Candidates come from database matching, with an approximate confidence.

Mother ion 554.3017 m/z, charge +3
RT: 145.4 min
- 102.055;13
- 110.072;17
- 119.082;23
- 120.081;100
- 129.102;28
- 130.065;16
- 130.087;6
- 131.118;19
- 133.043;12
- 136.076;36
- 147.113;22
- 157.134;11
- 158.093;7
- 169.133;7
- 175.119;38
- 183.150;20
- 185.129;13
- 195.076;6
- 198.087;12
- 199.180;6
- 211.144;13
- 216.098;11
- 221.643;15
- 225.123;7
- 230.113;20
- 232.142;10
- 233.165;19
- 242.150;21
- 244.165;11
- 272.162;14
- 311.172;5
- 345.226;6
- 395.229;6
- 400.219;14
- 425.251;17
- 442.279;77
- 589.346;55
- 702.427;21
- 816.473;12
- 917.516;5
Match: IQSAIAC[Carbamidomethyl]TNIFPLGR, 0.99
Elemental formula: C73H121N21O21S
Matched intensity: 67%
Bond coverage: 10 of 14
Protein match: Bromodomain adjacent to zinc finger domain protein 1A (BAZ1A, Q9NRL2)
Location: 793-807
Organism: Homo sapiens
Peak labels:
Imm-F: 120.081
y4: 442.279
y5: 589.346
y1: 175.119
y6: 702.427
b2: 242.150
int PL-CO: 183.150
y4-NH3: 425.251
y4^2: 221.643
int SAI: 272.162
b4: 400.219
int PL: 211.144
int AI: 185.129
Imm-C(cam): 133.043
y7: 816.473
int QS-H2O: 198.087
int AI-CO: 157.134
int QS: 216.098
y2: 232.142
y1-NH3: 158.093
b2-NH3: 225.123
y3: 345.226
y8: 917.516
b3-H2O: 311.172

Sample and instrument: Sampled organism(s): Homo sapiens. Recorded for this sample: strain: HUVEC (primary human umbilical vein endothelial cells); material: endothelial cells; treatment: interleukin 1-beta; extract: nuclear protein fraction; method: label-free DDA, Q Exactive. Enzyme used for proteolysis: trypsin. Acquired with HCD fragmentation.